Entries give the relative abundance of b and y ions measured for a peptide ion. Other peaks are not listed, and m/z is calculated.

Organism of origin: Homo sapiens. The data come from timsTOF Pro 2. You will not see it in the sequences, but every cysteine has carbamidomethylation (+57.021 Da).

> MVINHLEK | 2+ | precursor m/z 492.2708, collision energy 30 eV
-----
231.116(47) "b2"
276.155(99) "y2"
389.239(100) "y3"
526.298(76) "y4"
595.302(49) "b5"
640.341(69) "y5"
708.386(19) "b6"
753.425(84) "y6"
852.494(62) "y7"
-----

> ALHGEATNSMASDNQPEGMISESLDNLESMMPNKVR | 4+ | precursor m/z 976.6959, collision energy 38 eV
-----
506.729(100) "b10²⁺"
585.764(55) "b12²⁺"
613.378(32) "y5"
881.411(18) "b9"
905.887(34) "b18²⁺"
925.443(32) "y16²⁺"
971.407(49) "b19²⁺"
1083.489(15) "b11"
1091.534(15) "y9"
1140.537(71) "y20²⁺"
1189.063(46) "y21²⁺"
1527.649(34) "b15"
-----

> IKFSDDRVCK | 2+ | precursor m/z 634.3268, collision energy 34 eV
-----
307.143(21) "y2"
389.255(43) "b3"
406.212(25) "y3"
562.313(52) "y4"
591.314(13) "b5"
677.340(56) "y5"
706.341(19) "b6"
792.367(46) "y6"
879.399(35) "y7"
961.510(19) "b8"
1026.467(100) "y8"
1154.562(42) "y9"
-----

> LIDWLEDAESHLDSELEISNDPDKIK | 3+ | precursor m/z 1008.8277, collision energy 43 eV
-----
342.202(62) "b3"
600.372(16) "y5"
700.867(17) "y12²⁺"
715.398(16) "y6"
770.408(22) "b6"
970.484(70) "y17²⁺"
1192.559(84) "y21²⁺"
1249.101(98) "y22²⁺"
1271.684(53) "y11"
1399.654(100) "y24²⁺"
-----

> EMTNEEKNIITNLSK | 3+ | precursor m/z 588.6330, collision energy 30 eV
-----
234.145(32) "y2"
347.229(19) "y3"
461.272(7) "y4"
515.816(17) "y9²⁺"
562.320(46) "y5"
605.224(17) "b5"
644.859(20) "y11²⁺"
675.404(100) "y6"
701.880(25) "y12²⁺"
752.404(22) "y13²⁺"
788.488(31) "y7"
817.925(14) "y14²⁺"
902.531(43) "y8"
976.404(41) "b8"
1030.625(18) "y9"
1288.711(7) "y11"
1503.801(16) "y13"
-----

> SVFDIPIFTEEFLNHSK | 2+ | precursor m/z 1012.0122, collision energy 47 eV
-----
334.176(34) "b3"
449.203(100) "b4"
485.247(53) "y4"
562.287(61) "b5"
598.331(10) "y5"
874.442(46) "y7"
1003.484(29) "y8"
1104.532(24) "y9"
1251.600(30) "y10"
1461.737(21) "y12"
-----